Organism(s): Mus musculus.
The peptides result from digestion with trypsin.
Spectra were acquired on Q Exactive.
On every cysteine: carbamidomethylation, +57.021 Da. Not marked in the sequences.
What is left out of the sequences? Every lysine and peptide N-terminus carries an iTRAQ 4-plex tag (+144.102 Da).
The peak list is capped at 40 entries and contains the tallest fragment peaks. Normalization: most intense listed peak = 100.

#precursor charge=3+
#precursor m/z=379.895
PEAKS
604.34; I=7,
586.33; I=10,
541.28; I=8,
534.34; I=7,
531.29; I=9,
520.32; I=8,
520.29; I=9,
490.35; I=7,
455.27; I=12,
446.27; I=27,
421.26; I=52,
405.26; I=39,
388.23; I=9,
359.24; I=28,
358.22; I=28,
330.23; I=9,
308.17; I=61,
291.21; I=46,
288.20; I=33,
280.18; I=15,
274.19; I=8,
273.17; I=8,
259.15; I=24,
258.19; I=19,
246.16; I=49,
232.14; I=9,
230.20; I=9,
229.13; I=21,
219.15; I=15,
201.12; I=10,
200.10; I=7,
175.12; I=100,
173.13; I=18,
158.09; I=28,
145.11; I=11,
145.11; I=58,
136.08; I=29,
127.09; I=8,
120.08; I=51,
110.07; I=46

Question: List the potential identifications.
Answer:
- YLLGTSLAR - 90%
- LYISQTIR - 5%
More than one sequence is compatible with the scan.

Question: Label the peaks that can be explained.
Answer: 136.08 Y immonium, 145.11 tag ion, 158.09 y_1-NH3, 173.13 internal SL-CO, 175.12 y_1, 201.12 internal SL, 229.13 y_2-NH3, 246.16 y_2, 280.18 a_1, 308.17 b_1, 359.24 y_3, 421.26 b_2, 446.27 y_4, 534.34 b_3, 586.33 y_6-H2O, 604.34 y_6

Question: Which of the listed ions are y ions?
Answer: y1, y2, y3, y4 and y6.

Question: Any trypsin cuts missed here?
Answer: Count: 0.

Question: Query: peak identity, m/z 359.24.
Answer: You are looking at y_3 at m/z 359.24, which corresponds to the last 3 residues (LAR), charge 1+.

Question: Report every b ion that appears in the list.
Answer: b1, b2 and b3.